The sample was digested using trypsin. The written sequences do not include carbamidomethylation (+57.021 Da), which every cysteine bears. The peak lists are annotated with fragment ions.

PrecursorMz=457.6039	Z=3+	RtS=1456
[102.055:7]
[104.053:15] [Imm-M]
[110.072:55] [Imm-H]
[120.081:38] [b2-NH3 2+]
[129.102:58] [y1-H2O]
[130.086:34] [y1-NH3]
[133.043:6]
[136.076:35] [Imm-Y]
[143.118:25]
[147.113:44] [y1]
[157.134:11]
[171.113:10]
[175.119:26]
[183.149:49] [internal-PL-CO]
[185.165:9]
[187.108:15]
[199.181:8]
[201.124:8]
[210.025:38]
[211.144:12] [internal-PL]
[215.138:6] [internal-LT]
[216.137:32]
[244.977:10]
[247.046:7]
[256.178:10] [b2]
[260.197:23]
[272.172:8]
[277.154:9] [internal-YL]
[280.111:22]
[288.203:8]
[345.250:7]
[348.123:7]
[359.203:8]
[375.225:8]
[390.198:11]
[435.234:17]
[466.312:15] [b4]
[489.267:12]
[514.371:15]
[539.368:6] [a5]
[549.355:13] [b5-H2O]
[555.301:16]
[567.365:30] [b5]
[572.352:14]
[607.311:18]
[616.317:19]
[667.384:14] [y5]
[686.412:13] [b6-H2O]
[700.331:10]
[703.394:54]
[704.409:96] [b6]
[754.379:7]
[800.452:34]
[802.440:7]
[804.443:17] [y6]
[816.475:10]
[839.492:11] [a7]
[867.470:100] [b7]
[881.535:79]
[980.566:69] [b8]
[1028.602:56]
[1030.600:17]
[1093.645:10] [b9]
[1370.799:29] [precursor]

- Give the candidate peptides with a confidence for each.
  {"RVPLTHYLIMK": "firm"}

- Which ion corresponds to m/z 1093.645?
  The m/z 1093.645 peak is b9, meaning the first 9 residues (RVPLTHYLI), charge 1+.